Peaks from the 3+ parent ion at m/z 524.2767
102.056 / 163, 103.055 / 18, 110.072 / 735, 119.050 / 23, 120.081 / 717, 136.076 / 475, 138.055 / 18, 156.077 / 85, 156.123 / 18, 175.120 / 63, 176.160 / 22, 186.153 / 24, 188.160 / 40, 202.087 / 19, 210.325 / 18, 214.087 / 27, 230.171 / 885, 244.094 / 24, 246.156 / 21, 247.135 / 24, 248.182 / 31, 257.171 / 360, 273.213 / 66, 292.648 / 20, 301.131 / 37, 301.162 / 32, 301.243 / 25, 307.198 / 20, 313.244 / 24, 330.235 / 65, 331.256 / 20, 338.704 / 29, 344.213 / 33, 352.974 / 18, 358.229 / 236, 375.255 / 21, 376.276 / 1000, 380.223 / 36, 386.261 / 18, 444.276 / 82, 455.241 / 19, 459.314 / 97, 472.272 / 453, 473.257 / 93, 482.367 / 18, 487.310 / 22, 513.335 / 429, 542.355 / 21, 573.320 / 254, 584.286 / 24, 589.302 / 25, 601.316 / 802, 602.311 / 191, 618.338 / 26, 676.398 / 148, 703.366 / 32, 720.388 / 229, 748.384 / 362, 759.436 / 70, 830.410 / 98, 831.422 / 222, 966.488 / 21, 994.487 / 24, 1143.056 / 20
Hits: {"(tmt)-QNEFM(ox)YHK(tmt)": "firm"}
PTMs: a TMT 6/10/11-plex tag on the N-terminus, oxidation on M5 and a TMT 6/10/11-plex tag on K8
Chemical formula: C65[13C]8H109N15[15N]2O19S
Calculated mass: 1569.8015 Da
Matched intensity: 84%
Backbone bonds with an ion: 7 of 7
From protein: Histone-lysine N-methyltransferase Smyd1 (Smyd1, P97443)
Ions assigned:
102.056	E immonium
110.072	H immonium
120.081	F immonium
136.076	Y immonium
230.171	tag ion
244.094	internal NE
257.171	y2^2
301.131	internal YH
330.235	a1
338.704	y3^2
358.229	b1
376.276	y1
444.276	a2
455.241	b2-NH3
472.272	b2
513.335	y2
573.320	a3
584.286	b3-NH3
601.316	b3
676.398	y3
720.388	a4
748.384	b4
759.436	y4-CH4SO
831.422	b5-CH4SO
994.487	b6-CH4SO

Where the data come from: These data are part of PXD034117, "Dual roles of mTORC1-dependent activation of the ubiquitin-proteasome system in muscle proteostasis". Sample from Mus musculus. Enzyme: trypsin. Note that the instrument was Q Exactive HF.